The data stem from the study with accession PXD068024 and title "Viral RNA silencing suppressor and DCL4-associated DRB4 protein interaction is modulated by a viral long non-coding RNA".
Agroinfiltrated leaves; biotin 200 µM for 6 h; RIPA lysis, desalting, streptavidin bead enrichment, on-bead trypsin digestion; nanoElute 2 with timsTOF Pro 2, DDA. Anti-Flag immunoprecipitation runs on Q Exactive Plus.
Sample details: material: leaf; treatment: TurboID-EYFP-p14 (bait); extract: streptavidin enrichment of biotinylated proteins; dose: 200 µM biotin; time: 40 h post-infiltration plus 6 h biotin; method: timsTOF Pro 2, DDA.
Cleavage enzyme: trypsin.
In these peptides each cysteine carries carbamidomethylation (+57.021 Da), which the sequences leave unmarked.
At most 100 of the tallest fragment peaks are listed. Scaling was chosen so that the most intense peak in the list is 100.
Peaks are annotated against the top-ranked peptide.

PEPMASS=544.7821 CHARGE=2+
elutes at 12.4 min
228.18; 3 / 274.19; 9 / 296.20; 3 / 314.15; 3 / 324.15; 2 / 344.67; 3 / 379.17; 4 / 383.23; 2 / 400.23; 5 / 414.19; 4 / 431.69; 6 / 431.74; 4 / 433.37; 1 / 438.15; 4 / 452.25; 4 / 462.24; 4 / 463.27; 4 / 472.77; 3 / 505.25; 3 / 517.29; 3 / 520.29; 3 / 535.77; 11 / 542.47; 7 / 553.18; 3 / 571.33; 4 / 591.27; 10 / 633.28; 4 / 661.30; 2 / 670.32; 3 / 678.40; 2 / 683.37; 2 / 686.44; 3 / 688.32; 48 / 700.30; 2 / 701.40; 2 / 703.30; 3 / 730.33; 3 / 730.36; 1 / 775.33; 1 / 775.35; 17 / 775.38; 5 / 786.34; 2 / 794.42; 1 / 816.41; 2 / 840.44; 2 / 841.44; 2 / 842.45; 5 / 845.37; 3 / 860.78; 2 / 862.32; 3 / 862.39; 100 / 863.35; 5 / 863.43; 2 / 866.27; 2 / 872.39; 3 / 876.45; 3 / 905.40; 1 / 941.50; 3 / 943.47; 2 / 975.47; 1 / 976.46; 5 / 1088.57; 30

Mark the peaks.
y8: 862.39
y6: 688.32
y7: 775.35
parent-H2O++: 535.77
y5: 591.27
y2: 274.19
y8++: 431.69
y7-H2O++: 379.17
y8-NH3: 845.37
b3-H2O: 296.20
y6++: 344.67
y6-H2O: 670.32
b4-H2O: 383.23
y9: 975.47

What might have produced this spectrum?
LLSSPSDDVR, 99%

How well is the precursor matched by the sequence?
Compared with the calculated m/z (544.7828), the error amounts to -1.2 ppm.

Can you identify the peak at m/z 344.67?
Identity of m/z 344.67: y6++ - the last 6 residues (PSDDVR), charge 2+.

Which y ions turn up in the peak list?
y2, y5, y6, y7, y8 and y9.

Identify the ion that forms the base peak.
The identity of the m/z 862.39 peak is y8: the last 8 residues (SSPSDDVR), charge 1+.